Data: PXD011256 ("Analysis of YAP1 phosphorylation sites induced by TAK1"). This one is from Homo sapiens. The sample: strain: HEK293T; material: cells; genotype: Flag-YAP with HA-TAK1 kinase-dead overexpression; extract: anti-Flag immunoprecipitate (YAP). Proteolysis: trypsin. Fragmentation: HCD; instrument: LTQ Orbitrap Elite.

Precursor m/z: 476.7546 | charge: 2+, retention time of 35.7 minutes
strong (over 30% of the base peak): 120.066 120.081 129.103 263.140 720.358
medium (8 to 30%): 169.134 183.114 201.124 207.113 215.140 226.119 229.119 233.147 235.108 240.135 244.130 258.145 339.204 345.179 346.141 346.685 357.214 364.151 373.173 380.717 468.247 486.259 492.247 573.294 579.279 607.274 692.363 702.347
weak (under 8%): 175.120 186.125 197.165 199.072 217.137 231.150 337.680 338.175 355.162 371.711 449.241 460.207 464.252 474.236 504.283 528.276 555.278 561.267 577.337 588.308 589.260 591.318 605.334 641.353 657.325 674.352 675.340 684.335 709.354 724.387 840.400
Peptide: LDKESFLT - 99%
Mass error: +3.5 ppm | Intensity explained: 61% | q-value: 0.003 | From protein: Transcriptional coactivator YAP1 (YAP1, P46937) | Residues: 495-502 | Taxon: Homo sapiens
Matched peaks:
120.07,y_1
120.08,immonium F
201.12,a_2
207.11,int. SF-CO
215.14,y_2-H2O
229.12,b_2
233.15,y_2
235.11,int. SF
240.14,int. KE-H2O
244.13,int. DK
258.15,int. KE
339.20,b_3-H2O
345.18,int. KES
346.14,int. ESF-H2O
355.16,int. DKE-H2O
357.21,b_3
364.15,int. ESF
373.17,int. DKE
449.24,y_4-H2O
460.21,int. DKES
468.25,precursor-NH3++
486.26,b_4
492.25,int. KESF
555.28,b_5-H2O
573.29,b_5
692.36,a_6
702.35,b_6-H2O
720.36,b_6
724.39,y_6